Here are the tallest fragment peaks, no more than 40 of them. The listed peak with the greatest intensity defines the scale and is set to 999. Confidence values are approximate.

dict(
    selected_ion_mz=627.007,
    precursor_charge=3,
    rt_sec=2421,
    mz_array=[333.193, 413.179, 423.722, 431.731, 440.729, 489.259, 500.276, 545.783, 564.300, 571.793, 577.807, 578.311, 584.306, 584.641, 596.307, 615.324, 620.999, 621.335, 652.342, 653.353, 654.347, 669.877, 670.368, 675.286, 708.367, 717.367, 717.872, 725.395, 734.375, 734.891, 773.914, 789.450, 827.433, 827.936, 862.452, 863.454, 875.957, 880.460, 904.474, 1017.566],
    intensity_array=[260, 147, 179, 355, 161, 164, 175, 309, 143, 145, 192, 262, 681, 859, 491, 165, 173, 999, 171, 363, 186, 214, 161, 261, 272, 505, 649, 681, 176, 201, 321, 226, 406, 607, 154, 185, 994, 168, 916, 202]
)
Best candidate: KPWEIAHLDTLELWK
Match confidence: firm
Molecular formula: C90H135N21O23 | Calculated monoisotopic mass: 1878.0040 Da | Share of listed intensity explained: 80% | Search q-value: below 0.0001
Fragment annotation: y_2 = 333.193, int PWE = 413.179, b_7++ = 431.731, y_8-H2O++ = 500.276, b_9++ = 545.783, y_9++ = 577.807, y_9++ isotope = 578.311, y_14+++ = 584.306, y_14+++ isotope = 584.641, b_10++ = 596.307, parent-H2O+++ = 620.999, parent-NH3+++ = 621.335, y_11++ = 669.877, b_6-NH3 = 708.367, b_12++ = 717.367, b_12++ isotope = 717.872, b_6 = 725.395, b_13++ = 773.914, y_6 = 789.450, y_13++ = 827.433, y_13++ isotope = 827.936, b_7 = 862.452, y_14++ = 875.957, y_7 = 904.474, y_8 = 1017.566

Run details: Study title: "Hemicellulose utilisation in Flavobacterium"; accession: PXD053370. The sample material stems from Flavobacterium sp. F52. Experimental condition: strain: DSM2064 (UW101); material: whole cells; medium: minimal A medium with glucose. Enzyme used for proteolysis: trypsin. For these measurements the instrument was Orbitrap Fusion.